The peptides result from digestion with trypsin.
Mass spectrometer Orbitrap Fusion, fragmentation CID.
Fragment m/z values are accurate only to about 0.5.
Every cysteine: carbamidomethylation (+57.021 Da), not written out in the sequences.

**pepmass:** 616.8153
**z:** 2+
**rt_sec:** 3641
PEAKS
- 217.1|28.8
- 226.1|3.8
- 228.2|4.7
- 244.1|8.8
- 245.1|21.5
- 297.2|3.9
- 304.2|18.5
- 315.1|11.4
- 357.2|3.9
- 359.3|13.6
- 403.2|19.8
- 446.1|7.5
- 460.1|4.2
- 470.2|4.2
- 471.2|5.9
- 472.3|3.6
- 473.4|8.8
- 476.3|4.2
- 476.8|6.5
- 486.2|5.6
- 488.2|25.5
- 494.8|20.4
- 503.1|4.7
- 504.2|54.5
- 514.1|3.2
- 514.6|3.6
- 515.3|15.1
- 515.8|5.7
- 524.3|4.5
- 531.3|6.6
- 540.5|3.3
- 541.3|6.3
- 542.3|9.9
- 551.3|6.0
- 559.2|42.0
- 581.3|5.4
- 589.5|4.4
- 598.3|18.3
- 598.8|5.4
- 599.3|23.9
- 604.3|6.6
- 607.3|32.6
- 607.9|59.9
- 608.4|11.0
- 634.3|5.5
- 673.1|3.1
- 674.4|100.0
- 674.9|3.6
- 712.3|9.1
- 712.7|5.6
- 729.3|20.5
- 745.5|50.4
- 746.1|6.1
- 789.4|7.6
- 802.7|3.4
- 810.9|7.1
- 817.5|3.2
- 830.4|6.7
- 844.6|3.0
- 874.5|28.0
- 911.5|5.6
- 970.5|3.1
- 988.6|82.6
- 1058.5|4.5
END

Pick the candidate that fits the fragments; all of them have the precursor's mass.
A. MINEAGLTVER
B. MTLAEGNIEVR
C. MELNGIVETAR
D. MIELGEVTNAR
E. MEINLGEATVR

Option A: MINEAGLTVER. b and y ions with a match: 16 for A, 4 for B, 5 for C, 7 for D and 5 for E.

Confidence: 99%
Interpreted peaks: a2 at 217.1; b2 at 245.1; y2 at 304.2; b3 at 359.3; y3 at 403.2; b4-18 at 470.2; b4-17 at 471.2; b4 at 488.2; y9^2 at 494.8; y4 at 504.2; a5 at 531.3; b5-18 at 541.3; b5-17 at 542.3; y10^2 at 551.3; b5 at 559.2; b6-18 at 598.3; y5-18 or b6-17 at 599.3; precursor-18^2 at 607.9; y6 at 674.4; b7-17 at 712.3; b7 at 729.3; y7 at 745.5; b8 at 830.4; y8 at 874.5; b9-18 at 911.5; y9-18 at 970.5; y9 at 988.6; b10 at 1058.5